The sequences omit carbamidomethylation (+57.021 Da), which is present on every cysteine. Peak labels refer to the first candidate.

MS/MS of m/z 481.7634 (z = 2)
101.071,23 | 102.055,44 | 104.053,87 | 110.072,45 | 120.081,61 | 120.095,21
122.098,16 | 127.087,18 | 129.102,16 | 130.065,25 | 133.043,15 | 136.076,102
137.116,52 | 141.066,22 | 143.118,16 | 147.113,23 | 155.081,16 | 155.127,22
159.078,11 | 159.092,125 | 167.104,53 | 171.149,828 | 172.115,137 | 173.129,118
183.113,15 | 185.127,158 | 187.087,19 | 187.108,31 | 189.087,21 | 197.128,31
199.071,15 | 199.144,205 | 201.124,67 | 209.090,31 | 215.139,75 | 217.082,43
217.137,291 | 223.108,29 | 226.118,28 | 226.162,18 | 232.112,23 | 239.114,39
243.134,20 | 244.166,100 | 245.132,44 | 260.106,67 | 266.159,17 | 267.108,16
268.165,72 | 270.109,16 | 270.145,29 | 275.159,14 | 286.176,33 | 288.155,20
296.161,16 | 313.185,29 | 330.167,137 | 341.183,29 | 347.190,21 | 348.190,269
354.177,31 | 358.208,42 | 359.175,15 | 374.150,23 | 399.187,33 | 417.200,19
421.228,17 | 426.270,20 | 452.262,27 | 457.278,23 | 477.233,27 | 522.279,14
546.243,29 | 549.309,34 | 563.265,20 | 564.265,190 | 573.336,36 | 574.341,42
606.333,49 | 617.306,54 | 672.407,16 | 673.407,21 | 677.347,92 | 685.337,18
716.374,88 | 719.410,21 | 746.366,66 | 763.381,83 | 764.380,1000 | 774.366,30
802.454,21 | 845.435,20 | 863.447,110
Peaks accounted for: y1 at 185.13; y2 at 348.19; y3 at 477.23; y4 at 564.27; y5 at 677.35; y6 at 764.38; y7 at 863.45; b2 at 199.14; b3 at 286.18; y6-H2O at 746.37; y7-H2O at 845.44; b3-H2O at 268.17; a2 at 171.15; internal-SL-CO at 173.13; internal-SL-H2O at 183.11; internal-VS at 187.11; internal-SE-CO at 189.09; internal-SE-H2O at 199.07; internal-SL at 201.12; internal-SE at 217.08; internal-SLS-H2O at 270.15; internal-SLS at 288.16; internal-LSE at 330.17; internal-SLSE at 417.20; imm E at 102.06; imm Y at 136.08
Candidate peptides:
* VVSLSEYR(+10) 0.99
Theoretical neutral mass: 961.5108 Da
Precursor mass error: +1.5 ppm
Intensity explained: 59%
Measured neutral mass: 961.512 Da
Order not fixed by the main ion series: none

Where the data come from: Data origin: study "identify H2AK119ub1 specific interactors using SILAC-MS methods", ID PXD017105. Origin (species): Homo sapiens. The study seeks nuclear proteins that bind specifically to nucleosomes carrying H2A lysine 119 monoubiquitination. Immobilised unmodified H2A or H2AK119ub1 mononucleosomes were incubated with SILAC light or heavy 293T nuclear extracts, and the pull-downs were combined and analysed in forward and label-swapped reverse experiments, each in duplicate. SILAC-labelled 293T nuclear extract; pull-down with biotinylated H2A or H2AK119ub1 mononucleosomes on streptavidin beads; light and heavy eluates combined, in-gel digested; nano-LC-MS/MS on Easy nLC 1000 with Q Exactive. The sample: strain: HEK293T; material: nuclear extract pull-down; extract: mononucleosome pull-down, in-gel digest; bait: H2AK119ub1 mononucleosome and unmodified H2A mononucleosome mixed. Cleaved with trypsin. How were the spectra acquired? On Q Exactive, using HCD.